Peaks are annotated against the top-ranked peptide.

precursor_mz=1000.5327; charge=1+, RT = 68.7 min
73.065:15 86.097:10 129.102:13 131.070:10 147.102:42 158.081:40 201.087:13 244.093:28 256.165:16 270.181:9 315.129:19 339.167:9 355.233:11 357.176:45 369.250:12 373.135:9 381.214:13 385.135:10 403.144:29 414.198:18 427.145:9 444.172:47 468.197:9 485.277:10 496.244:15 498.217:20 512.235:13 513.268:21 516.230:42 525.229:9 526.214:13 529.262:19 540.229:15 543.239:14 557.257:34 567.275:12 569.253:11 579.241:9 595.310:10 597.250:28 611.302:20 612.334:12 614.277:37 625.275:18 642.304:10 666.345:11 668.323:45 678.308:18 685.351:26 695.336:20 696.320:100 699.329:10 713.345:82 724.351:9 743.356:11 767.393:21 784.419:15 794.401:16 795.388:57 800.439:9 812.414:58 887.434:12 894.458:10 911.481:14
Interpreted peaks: b2 201.087 | b3 315.129 | b4 444.172 | b5 557.257 | b6 614.277 | b7 713.345 | b8 812.414 | b9 911.481 | y3-18 270.181 | y4-18 369.250 | b5-17 540.229 | b6-17 597.250 | b7-18 695.336 | b7-17 696.320 | b8-18 794.401 | b8-17 795.388 | b9-17 894.458 | a5 529.262 | a7 685.351 | a8 784.419 | internal-EN 244.093 | internal-GVV 256.165 | internal-NEL-18 339.167 | internal-GVVV 355.233 | internal-NEL 357.176 | internal-ENE 373.135 | internal-NELG 414.198 | immonium L/I 86.097
First choice: AENELGVVVA (99%)
Modified residues: none; Chemical formula: C43H73N11O16; Monoisotopic mass: 999.5237 Da; Mass error: +1.7 ppm; Matched intensity: 57%; Cleavages seen: 8 of 9; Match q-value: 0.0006; Neutral mass: 999.525 Da

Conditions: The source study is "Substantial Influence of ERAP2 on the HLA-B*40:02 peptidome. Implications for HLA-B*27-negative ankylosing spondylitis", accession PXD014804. Source organism: Homo sapiens. The sample: strain: HMy2.C1R transfected with HLA-B*40:02; material: B lymphoblastoid cells; extract: HLA class I-bound peptides (W6/32 immunoaffinity, acid elution). No protease digestion was performed before the peptides were measured. Which instrument and fragmentation? Q Exactive and HCD.